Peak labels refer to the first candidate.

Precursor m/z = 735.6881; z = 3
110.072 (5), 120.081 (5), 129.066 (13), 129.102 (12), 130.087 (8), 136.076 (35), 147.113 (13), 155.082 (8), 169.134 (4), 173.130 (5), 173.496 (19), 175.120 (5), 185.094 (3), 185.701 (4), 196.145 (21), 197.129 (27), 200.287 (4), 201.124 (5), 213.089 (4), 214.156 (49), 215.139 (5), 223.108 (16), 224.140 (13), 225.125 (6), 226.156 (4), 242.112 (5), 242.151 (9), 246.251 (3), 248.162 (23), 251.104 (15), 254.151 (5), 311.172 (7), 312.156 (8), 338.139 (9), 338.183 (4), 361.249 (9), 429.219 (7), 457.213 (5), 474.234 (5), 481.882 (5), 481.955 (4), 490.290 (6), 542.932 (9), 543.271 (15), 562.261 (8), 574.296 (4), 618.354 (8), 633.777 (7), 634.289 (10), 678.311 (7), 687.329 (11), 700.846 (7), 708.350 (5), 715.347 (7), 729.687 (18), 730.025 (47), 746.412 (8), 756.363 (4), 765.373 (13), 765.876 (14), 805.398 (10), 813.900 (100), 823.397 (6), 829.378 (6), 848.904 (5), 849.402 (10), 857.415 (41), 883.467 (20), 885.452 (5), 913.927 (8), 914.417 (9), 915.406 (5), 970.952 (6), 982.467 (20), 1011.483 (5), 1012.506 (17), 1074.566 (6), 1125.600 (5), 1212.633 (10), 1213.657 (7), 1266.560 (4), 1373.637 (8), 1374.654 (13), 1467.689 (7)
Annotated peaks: 147.113 = y1+, 248.162 = y2+, 361.249 = y3+, 490.290 = y4+, 618.354 = y5+, 746.412 = y6+, 883.467 = y7+, 1012.506 = y8+, 1125.600 = y9+, 1212.633 = y10+, 1373.637 = y11+, 687.329 = y11++, 765.373 = y13++, 813.900 = y14++, 857.415 = y15++, 982.467 = y17++, 242.151 = b2+, 129.102 = y1-H2O+, 130.087 = y1-NH3+, 678.311 = y11-H2O++, 756.363 = y13-H2O++, 805.398 = y14-NH3++, 848.904 = y15-NH3++, 224.140 = b2-H2O+, 225.125 = b2-NH3+, 311.172 = b3-H2O+, 312.156 = b3-NH3+, 474.234 = b4-H2O+, 562.261 = b5-NH3+, 715.347 = b7-H2O+, 849.402 = b15-H2O++, 913.927 = b16-H2O++, 914.417 = b16-NH3++, 970.952 = b17-NH3++, 214.156 = a2+, 729.687 = parent-H2O+++, 730.025 = parent-NH3+++, 155.082 = int(PG), 173.130 = int(IS-CO), 185.094 = int(SP), 197.129 = int(IT-H2O), 201.124 = int(IS), 215.139 = int(IT), 223.108 = int(SY-CO), 251.104 = int(SY), 254.151 = int(PGV), 338.139 = int(SYS), 110.072 = Imm-H, 136.076 = Imm-Y, 765.876 = y13++ isotope
Candidate: QISYSPGVC(+58.01)SIEHQQEITK, secure
Mods: carboxymethylation on C9
Monoisotopic mass: 2204.0419 Da
Intensity explained: 75%
Source protein: Serine/threonine-protein kinase MRCK alpha (CDC42BPA, Q5VT25)
Protein positions: 670-688
Order taken from the database: Q1-I2, S3-Y4, G7-V8

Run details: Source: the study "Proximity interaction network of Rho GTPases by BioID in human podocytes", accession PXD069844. Organism of origin: Homo sapiens. The sample: material: immortalized podocytes, streptavidin pulldown; treatment: BioID bait Rac1; genotype: wild type. Proteolytic enzyme: trypsin. Data acquired on Orbitrap Fusion.